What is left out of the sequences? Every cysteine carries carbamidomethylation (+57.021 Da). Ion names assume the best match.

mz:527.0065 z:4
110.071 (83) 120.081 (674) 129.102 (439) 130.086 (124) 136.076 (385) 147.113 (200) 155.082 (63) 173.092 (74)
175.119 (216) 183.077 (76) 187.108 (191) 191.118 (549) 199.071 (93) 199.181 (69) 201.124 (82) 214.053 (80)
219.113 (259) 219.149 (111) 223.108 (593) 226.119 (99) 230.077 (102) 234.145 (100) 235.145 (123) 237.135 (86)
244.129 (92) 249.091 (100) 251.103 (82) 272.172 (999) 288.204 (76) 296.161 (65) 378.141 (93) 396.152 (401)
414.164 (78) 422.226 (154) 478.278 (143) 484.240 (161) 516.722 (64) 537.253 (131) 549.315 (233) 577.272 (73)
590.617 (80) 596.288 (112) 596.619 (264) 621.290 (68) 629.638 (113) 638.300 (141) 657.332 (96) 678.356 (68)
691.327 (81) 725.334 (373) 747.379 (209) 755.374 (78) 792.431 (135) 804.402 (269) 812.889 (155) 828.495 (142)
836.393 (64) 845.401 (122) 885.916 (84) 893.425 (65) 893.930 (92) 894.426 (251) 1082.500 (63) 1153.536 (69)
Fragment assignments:
147.113	y1 +K
234.145	y2 +S
422.226	y4 +ST
537.253	y5 +N[+0.9840]
638.300	y6 +T
725.334	y7 +S
484.240	y9++ +NK
1082.500	y10 +D
1153.536	y11 +A
577.272	y11++
691.327	y13++ +DI
755.374	y14++ +K
812.889	y15++ +D
894.426	y16++ +Y
596.619	y16+++
629.638	y17+++ +V
219.113	b2 +AF
885.916	b16++
129.102	y1-H2O
130.086	y1-NH3
191.118	a2
230.077	int DN
244.129	int DK
120.081	imm. F
136.076	imm. Y
Rank 1: AFVYDKDIADNKSTN[+0.9840]STSK
Confidence: 0.99
Theoretical neutral mass: 2103.9960 Da
Error: +0.4 ppm
Intensity explained: 46%
Measured neutral mass: 2103.997 Da

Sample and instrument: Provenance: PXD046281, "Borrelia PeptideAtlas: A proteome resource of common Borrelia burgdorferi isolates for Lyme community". Species: Borreliella burgdorferi.